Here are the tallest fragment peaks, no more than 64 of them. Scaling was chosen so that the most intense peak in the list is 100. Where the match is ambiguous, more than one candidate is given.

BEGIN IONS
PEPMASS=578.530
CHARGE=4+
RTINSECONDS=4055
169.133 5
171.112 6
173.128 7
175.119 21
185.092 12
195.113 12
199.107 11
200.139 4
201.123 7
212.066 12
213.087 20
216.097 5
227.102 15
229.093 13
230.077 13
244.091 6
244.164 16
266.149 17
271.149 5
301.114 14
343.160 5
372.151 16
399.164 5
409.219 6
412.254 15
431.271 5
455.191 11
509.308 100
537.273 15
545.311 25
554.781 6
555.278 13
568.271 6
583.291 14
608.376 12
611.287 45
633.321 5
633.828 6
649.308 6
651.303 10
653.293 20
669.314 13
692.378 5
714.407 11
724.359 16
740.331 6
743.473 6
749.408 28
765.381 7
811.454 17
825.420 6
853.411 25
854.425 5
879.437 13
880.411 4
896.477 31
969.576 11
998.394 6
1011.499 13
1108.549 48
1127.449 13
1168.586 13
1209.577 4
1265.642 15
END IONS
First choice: IGGDAATTVN(+0.98)NSTPDFGFGGQKR 0.50; or IGGDAATTVNN(+0.98)STPDFGFGGQKR 0.45
Protein: Far upstream element-binding protein 2 (KHSRP, Q92945) | Species: Homo sapiens | Precursor neutral mass: 2310.091 Da
Identified fragments (top candidate): 175.12 [y1] | 431.27 [y3] | 545.31 [y5] | 692.38 [y6] | 749.41 [y7] | 896.48 [y8] | 1011.50 [y9] | 1108.55 [y10] | 554.78 [y10^2] | 1209.58 [y11] | 171.11 [b2] | 343.16 [b4] | 879.44 [y8-NH3] | 568.27 [b7-H2O] | 669.31 [b8-H2O] | 200.14 [a3] | 230.08 [int. GGD] | 244.09 [int. GDA] | 301.11 [int. GGDA]
Probable co-eluting peptide: GGRPNEIEPPPPEMPPWQKR, 4+, precursor 578.80. Ions: 271.15 [b3] | 611.29 [b6] | 714.41 [y5] | 811.45 [y6] | 853.41 [b8] | 1168.59 [y9] | 1265.64 [y10]

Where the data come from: Organism: Homo sapiens. Recorded for this sample: material: cultured cells; fraction: HILIC fraction 13. Proteolysis: trypsin. MS/MS fragmentation: HCD.